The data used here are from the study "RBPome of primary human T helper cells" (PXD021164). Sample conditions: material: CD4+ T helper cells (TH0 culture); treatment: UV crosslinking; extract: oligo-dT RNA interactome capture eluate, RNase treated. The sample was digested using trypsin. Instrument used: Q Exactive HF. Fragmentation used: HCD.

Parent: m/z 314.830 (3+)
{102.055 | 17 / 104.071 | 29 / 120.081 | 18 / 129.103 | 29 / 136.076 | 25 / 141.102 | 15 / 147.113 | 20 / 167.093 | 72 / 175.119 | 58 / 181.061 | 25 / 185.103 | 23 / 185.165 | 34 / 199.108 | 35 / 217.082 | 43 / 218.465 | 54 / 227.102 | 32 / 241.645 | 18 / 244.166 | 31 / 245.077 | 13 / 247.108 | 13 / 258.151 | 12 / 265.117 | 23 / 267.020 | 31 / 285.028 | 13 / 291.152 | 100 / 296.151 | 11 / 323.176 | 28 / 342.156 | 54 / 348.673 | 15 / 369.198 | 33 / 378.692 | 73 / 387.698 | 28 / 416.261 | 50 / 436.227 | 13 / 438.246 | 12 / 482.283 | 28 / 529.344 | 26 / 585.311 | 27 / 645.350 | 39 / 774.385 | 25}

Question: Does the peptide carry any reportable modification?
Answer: Yes. Present: carbamidomethylation on H6.

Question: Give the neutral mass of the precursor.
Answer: The neutral mass is 941.468 Da, from (m/z − 1.00728) × 3.

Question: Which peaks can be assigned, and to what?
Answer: 291.15 is y6(3+) | 378.69 is y5-18(2+) | 175.12 is y1 | 645.35 is y4 | 369.20 is y2 | 323.18 is y4(2+) | 482.28 is y3 | 387.70 is y5(2+) | 136.08 is immonium Y | 774.39 is y5 | 185.10 is y2(2+) | 241.65 is y3(2+) | 102.06 is immonium E | 141.10 is a2 | 436.23 is y6(2+)

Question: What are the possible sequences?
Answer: APEYLH(+57.02)R
How sure: fairly confident
Next best: nothing close